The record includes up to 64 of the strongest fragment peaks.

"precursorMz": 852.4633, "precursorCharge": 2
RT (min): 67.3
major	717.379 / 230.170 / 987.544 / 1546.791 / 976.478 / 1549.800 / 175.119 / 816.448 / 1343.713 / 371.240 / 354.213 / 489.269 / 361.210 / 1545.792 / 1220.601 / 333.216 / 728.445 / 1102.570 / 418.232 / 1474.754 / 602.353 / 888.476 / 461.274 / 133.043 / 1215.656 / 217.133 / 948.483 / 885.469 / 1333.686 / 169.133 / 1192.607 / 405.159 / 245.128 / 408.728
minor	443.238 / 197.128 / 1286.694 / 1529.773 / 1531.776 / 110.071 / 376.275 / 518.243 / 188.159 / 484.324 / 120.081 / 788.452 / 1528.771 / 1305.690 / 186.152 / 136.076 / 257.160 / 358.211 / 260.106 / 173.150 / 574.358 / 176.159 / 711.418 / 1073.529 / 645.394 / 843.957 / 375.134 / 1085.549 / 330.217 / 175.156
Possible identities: {"(tmt)-MGALDVC(cam)PFIPVR": "near certain"}
Modifications: a TMT 6/10/11-plex tag on the N-terminus and carbamidomethylation on C7
Elemental formula: C74[13C]4H127N18[15N]O19S2
Theoretical neutral mass: 1702.9102 Da
Mass error: +1.1 ppm
Order not fixed by the main ion series: P11-V12
Explained peaks: 120.081 -> immonium F | 133.043 -> immonium C(cam) | 169.133 -> int(PV-CO) | 175.119 -> y1 | 197.128 -> int(PV) | 217.133 -> int(PF-CO) | 230.170 -> intact tag | 245.128 -> int(PF) | 257.160 -> y2-NH3 | 260.106 -> int(VC(cam)) | 333.216 -> a1 | 354.213 -> y3-NH3 | 358.211 -> int(PFI) | 361.210 -> b1 | 371.240 -> y3 | 375.134 -> int(DVC(cam)) | 405.159 -> int(C(cam)PF) | 418.232 -> b2 | 461.274 -> a3 | 484.324 -> y4 | 489.269 -> b3 | 518.243 -> int(C(cam)PFI) | 574.358 -> a4 | 602.353 -> b4 | 711.418 -> y6-NH3 | 717.379 -> b5 | 728.445 -> y6 | 788.452 -> a6 | 816.448 -> b6 | 843.957 -> precursor-NH3^2 | 888.476 -> y7 | 948.483 -> a7 | 976.478 -> b7 | 987.544 -> y8 | 1073.529 -> b8 | 1085.549 -> y9-NH3 | 1102.570 -> y9 | 1192.607 -> a9 | 1215.656 -> y10 | 1220.601 -> b9 | 1286.694 -> y11 | 1305.690 -> a10 | 1333.686 -> b10 | 1343.713 -> y12

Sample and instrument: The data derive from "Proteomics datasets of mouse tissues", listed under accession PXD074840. Biological source: Mus musculus. Recorded for this sample: strain: C57BL/6N; sex: male and female mixed in TMT set. The peptides come from proteins digested with trypsin. Which instrument and fragmentation? Orbitrap Exploris 240 and HCD.